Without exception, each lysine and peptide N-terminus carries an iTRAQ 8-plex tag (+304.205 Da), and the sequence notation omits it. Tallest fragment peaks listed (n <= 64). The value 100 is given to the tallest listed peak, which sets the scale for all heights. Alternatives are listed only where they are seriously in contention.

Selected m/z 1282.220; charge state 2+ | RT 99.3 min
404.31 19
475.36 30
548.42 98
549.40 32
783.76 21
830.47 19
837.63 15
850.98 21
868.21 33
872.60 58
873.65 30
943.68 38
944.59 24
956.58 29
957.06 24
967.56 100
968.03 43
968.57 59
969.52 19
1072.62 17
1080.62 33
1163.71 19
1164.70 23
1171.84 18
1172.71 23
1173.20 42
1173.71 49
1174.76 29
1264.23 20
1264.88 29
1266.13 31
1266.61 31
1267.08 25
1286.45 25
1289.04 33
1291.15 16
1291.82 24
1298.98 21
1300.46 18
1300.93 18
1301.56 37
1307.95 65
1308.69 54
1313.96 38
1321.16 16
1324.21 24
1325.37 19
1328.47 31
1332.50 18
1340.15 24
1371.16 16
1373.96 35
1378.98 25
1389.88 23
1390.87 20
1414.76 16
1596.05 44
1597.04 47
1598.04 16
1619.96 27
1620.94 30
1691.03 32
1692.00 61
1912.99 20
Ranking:
1. VAPEEHPVLLTEAPLNPK selected as M+1	low, 55%
Neutral mass: 2562.425 Da (M+1 peak)
What each peak is: 404.31 is b1, 475.36 is b2, 548.42 is y2, 549.40 is y2 isotope, 830.47 is b5, 872.60 is y5, 873.65 is y5 isotope, 943.68 is y6, 944.59 is y6 isotope, 967.56 is b6, 1072.62 is y7, 1163.71 is b8, 1173.71 is y8, 1174.76 is y8 isotope, 1389.88 is b10, 1390.87 is b10 isotope, 1596.05 is y12, 1597.04 is y12 isotope, 1619.96 is b12, 1620.94 is b12 isotope, 1691.03 is b13

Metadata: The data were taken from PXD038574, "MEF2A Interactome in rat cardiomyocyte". The sample was prepared from Rattus norvegicus. Sample conditions: strain: Sprague Dawley; material: primary neonatal cardiomyocytes; treatment: anti-Flag immunoprecipitation; medium: DMEM/F12 with 10% fetal bovine serum; mixed conditions: 3 Flag-MEF2A transfected and 3 non-transfected control IPs. Digestion enzyme: trypsin. The measurements used Orbitrap Fusion as the mass spectrometer and CID for fragmentation. Fragments were measured at unit resolution, so match them within 0.5 m/z.